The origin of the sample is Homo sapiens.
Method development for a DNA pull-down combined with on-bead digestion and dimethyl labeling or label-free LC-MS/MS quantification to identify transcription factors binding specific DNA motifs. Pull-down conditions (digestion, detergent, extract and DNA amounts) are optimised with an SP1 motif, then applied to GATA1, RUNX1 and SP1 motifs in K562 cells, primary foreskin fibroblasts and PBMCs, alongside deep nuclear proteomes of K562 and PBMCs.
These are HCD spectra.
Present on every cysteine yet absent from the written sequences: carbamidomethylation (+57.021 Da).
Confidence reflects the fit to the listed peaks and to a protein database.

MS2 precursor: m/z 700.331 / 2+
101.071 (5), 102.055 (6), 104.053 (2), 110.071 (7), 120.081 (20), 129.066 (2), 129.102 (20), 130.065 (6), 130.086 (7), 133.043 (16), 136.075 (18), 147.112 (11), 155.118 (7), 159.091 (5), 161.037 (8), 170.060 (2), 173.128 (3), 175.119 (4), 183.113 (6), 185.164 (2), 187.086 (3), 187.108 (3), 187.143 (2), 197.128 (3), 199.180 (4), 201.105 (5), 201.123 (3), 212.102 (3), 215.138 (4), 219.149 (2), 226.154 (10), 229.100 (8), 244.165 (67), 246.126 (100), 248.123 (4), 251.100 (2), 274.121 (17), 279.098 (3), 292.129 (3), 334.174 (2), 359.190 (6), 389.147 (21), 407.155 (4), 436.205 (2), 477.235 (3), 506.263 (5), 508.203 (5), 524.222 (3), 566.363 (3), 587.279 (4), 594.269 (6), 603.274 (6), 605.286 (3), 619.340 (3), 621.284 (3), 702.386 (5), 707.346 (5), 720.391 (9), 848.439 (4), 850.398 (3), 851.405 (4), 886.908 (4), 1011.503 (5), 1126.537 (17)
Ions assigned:
- 147.112: y1
- 244.165: y2
- 359.190: y3
- 506.263: y4
- 619.340: y5
- 720.391: y6
- 848.439: y7
- 1011.503: y8
- 1126.537: y9
- 274.121: b2
- 389.147: b3
- 129.102: y1-18
- 130.086: y1-17
- 226.154: y2-18
- 702.386: y6-18
- 133.043: a1
- 246.126: a2
- 187.143: int. TL-28
- 197.128: int. TL-18
- 215.138: int. TL
- 251.100: int. DY-28
- 279.098: int. DY
- 292.129: int. YQ
- 407.155: int. DYQ
- 477.235: int. TLFD
- 508.203: int. DYQT
- 101.071: imm(Q)
- 120.081: imm(F)
- 136.075: imm(Y)
Best hit: CIDYQTLFDPK 99%
Calculated mass: 1398.6490 Da
Backbone bonds with an ion: 9 of 10
Precursor neutral mass: 1398.647 Da